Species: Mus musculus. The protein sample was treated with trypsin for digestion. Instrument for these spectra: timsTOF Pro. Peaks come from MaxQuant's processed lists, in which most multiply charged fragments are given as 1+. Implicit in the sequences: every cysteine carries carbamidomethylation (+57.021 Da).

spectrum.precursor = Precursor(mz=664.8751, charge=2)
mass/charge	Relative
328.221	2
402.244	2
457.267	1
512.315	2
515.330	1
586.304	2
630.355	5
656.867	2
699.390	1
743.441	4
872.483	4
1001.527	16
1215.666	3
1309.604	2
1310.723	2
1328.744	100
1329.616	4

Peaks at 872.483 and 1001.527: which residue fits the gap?
The residue mass of glutamate (E) is 129.043, which matches the gap of 129.044.

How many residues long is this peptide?
A total of 10 residues.

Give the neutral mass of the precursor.
M = (m/z − 1.00728) × 2 = 1327.736 Da.

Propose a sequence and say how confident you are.
LK[+86.0368]EEIDLLNR
Match probability: 0.90

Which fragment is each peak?
b2 = 328.221, y3 = 402.244, b3 = 457.267, y4 = 515.330, b4 = 586.304, y5 = 630.355, b5 = 699.390, y6 = 743.441, y7 = 872.483, y8 = 1001.527, y9 = 1215.666, precursor = 1328.744

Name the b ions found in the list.
b2, b3, b4 and b5.